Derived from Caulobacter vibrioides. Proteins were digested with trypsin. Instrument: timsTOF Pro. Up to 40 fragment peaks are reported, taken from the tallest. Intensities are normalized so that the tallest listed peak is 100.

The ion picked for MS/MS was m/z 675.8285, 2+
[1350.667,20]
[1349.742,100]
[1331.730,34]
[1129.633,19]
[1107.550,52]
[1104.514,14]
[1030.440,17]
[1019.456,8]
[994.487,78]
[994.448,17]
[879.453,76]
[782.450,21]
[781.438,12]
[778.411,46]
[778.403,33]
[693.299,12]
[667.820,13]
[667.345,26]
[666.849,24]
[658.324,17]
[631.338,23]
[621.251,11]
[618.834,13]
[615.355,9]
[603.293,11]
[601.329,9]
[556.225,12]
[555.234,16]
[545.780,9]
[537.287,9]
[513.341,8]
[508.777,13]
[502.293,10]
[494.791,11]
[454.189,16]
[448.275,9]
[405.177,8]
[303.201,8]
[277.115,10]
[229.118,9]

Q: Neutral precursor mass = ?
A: Evaluating 2 × (m/z − 1.00728) gives 1349.642 Da.

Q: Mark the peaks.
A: {"y(3) +VGK": 303.201, "y(5) +QA": 502.293, "y(6) +E": 631.338, "y(7) +F": 778.411, "y(8) +T": 879.453, "y(9) +D": 994.487, "y(10) +L": 1107.550, "y(10)-NH3++": 545.780, "b(4)-H2O": 454.189, "b(5)-H2O": 555.234, "b(5)-NH3": 556.225, "b(9)-H2O": 1030.440, "internal-LD": 229.118, "internal-FE": 277.115, "internal-FEQ": 405.177}

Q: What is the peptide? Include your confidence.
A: ENLDTFEQAVGK 99%